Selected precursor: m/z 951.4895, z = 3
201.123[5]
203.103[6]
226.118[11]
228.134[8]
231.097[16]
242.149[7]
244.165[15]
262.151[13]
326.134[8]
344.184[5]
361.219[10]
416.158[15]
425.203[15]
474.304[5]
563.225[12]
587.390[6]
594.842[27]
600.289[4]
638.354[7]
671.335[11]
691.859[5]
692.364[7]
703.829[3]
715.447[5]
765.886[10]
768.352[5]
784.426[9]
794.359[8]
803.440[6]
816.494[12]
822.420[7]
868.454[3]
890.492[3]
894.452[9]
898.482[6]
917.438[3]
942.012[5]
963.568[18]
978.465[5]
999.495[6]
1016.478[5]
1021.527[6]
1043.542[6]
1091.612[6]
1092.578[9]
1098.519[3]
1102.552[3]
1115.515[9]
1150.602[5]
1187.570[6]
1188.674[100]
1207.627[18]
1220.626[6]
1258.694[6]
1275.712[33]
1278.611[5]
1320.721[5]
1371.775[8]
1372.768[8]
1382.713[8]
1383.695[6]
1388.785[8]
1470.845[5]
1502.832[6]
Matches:
1) TELQQALSQMGYNLSPQFTQLLVSR, probability 99%
Formula: C125H202N34O40S | From protein: Peflin (PEF1, Q9UBV8) | Position in protein: 204-228 | Protein's organism: Homo sapiens | Neutral mass: 2851.447 Da
Labelled peaks:
1188.674 y10
1275.712 y11
594.842 y10^2
963.568 y8
231.097 b2
262.151 y2
816.494 y7
226.118 internal PQ
671.335 b6
361.219 y3
784.426 b7
1372.768 y12-17 13C
1371.775 y12-17
1388.785 y12
228.134 internal NL
242.149 internal LQ
638.354 y11^2
1502.832 y13
1258.694 y11-17
999.495 b9
1091.612 y9
203.103 a2
587.390 y5
1187.570 b11
715.447 y6
344.184 b3
201.123 internal LS
474.304 y4
600.289 b5

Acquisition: The sample was sourced from Homo sapiens. Recorded for this sample: material: lung tissue; clinical group: lung adenocarcinoma tumor; method: nanoLC-MS/MS, Q Exactive Plus, data-dependent, label-free. The spectra were recorded with HCD fragmentation.